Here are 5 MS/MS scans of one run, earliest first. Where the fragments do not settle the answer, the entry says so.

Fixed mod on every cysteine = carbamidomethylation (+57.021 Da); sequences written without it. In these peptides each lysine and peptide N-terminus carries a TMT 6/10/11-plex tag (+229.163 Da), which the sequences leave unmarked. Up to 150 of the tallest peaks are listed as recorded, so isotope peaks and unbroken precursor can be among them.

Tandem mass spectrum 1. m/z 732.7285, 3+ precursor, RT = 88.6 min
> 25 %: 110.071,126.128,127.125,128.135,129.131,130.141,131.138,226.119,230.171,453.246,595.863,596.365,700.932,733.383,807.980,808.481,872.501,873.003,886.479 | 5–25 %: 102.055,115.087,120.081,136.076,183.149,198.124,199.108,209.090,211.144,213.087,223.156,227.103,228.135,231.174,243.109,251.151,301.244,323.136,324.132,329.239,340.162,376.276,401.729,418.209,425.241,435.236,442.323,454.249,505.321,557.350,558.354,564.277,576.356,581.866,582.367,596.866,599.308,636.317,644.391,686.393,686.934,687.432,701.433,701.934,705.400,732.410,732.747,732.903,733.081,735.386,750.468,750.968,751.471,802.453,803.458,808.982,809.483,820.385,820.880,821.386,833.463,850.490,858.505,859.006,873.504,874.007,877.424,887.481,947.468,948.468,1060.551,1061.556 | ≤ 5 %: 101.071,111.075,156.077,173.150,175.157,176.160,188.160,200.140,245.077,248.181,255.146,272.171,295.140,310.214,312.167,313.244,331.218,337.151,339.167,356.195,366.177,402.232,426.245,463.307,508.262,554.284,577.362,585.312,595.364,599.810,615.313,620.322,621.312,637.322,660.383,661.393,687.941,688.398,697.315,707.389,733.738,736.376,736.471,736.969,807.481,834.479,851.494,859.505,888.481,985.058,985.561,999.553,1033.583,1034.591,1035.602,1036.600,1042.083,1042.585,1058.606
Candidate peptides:
#1 DYQVPDLHIPEFQLPR	fair
Observed mass: 2195.164 Da
What each peak is: y2 = 272.171 | y5 = 660.383 | y7 = 886.479 | y8 = 999.553 | b2 = 508.262 | b3 = 636.317 | b4 = 735.386 | b6 = 947.468 | b7 = 1060.551 | b8²⁺ = 599.308 | y2-NH3 = 255.146 | a4 = 707.389 | immonium Q = 101.071 | immonium E = 102.055 | immonium H = 110.071 | immonium F = 120.081 | immonium Y = 136.076 | tag ion = 230.171 | reporter = 126.128 | reporter = 127.125 | reporter = 128.135 | reporter = 129.131 | reporter = 130.141 | reporter = 131.138 | immonium H M+1 = 111.075 | tag ion M+1 = 231.174 | b8²⁺ M+1 = 599.810 | b3 M+1 = 637.322 | y7 M+1 = 887.481 | y7 M+2 = 888.481 | b6 M+1 = 948.468 | b7 M+1 = 1061.556
Another precursor seems to contribute: EFNAETFTFHADLCTLPEAEK (4+), giving y1 = 376.276 | y2 = 505.321 | y3 = 576.356 | b3 = 620.322 | y4 = 705.400 | y5 = 802.453

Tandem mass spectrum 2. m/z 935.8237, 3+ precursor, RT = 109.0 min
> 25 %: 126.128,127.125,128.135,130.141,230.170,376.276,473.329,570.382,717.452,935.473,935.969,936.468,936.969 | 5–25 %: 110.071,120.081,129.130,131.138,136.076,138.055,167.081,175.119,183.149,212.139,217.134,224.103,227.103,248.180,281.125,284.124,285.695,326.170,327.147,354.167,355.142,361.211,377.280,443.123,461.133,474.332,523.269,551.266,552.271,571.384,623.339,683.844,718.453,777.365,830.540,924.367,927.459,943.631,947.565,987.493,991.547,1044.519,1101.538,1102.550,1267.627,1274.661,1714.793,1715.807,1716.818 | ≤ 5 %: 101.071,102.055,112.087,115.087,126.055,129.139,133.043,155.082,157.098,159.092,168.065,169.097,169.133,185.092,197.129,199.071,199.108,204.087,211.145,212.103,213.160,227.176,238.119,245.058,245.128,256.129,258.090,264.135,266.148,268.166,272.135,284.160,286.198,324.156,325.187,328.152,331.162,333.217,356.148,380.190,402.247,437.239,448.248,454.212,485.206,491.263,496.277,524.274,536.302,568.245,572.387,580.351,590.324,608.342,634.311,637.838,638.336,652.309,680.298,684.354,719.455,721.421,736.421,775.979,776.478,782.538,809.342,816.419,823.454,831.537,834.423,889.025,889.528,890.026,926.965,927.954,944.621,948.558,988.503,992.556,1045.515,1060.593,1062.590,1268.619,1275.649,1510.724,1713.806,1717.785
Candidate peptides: none found
Observed mass: 2804.449 Da

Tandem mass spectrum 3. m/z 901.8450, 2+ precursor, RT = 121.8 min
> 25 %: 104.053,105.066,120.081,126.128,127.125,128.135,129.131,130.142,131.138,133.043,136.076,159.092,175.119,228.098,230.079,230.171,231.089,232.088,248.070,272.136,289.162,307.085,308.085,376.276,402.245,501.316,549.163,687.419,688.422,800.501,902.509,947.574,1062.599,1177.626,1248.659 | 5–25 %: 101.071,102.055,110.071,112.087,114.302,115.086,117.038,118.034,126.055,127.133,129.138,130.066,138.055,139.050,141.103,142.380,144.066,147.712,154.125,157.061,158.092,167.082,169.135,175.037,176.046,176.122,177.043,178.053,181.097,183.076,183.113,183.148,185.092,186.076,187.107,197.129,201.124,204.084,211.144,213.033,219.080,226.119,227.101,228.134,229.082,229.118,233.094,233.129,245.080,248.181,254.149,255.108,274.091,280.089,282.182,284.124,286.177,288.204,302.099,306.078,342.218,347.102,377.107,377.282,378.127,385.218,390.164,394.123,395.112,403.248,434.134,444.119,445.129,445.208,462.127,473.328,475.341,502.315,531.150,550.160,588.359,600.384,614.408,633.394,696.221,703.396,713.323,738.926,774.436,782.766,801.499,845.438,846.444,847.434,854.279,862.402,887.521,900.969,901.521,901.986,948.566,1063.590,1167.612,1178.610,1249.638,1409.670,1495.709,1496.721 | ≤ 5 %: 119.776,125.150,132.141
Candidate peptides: no reliable match
Observed mass: 1801.675 Da

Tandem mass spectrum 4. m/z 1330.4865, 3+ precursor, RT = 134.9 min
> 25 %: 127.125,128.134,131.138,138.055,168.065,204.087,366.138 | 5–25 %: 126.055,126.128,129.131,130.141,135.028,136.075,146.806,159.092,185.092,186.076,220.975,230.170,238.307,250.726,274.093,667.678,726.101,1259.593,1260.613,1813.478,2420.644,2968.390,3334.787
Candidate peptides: no reliable match
Observed mass: 3988.438 Da

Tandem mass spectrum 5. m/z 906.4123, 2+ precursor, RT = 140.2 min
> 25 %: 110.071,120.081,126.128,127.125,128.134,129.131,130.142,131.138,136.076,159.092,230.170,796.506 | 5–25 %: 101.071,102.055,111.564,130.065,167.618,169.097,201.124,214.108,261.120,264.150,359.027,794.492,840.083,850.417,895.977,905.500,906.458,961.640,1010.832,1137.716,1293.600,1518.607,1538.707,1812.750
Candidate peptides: none found
Observed mass: 1810.810 Da

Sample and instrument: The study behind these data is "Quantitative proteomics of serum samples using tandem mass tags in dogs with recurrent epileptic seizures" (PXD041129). Species of origin: Canis lupus. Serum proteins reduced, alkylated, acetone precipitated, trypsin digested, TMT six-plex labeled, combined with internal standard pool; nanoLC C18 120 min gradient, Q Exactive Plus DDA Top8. Recorded for this sample: material: serum. Enzyme used for proteolysis: trypsin.